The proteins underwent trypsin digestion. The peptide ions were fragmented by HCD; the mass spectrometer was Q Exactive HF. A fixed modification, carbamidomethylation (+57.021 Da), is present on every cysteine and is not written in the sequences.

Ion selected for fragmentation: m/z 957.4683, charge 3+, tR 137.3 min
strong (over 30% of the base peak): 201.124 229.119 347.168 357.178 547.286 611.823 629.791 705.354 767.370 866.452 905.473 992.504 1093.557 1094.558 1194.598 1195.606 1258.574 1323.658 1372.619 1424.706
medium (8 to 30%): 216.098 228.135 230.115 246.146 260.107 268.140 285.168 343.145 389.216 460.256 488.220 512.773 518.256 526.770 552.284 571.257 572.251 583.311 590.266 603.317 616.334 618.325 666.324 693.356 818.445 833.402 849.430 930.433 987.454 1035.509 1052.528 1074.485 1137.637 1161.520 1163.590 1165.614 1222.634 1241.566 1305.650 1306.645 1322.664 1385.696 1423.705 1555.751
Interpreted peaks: 389.216 y_3 +NQK; 552.284 y_4 +Y; 666.324 y_5 +N; 767.370 y_6 +T; 930.433 y_7 +Y; 987.454 y_8 +G; 1074.485 y_9 +S; 1161.520 y_10 +S; 1258.574 y_11 +P; 629.791 y_11++; 1372.619 y_12 +N; 285.168 b_2 +QR; 866.452 b_8; 1052.528 b_9 +W; 526.770 b_9++; 1165.614 b_10 +I; 583.311 b_10++; 1222.634 b_11 +G; 611.823 b_11++; 1385.696 b_12 +Y; 693.356 b_12++; 268.140 b_2-NH3; 849.430 b_8-NH3; 1035.509 b_9-NH3; 518.256 b_9-NH3++
What it could be:
  QRPGQGLEWIGYINPSSGYTNYNQK [0.99]
Error: +1.6 ppm
Matched intensity: 35%
Bonds covered: 16 of 24
Stretches of unproven order: Q1-R2, P3-E8, N23-K25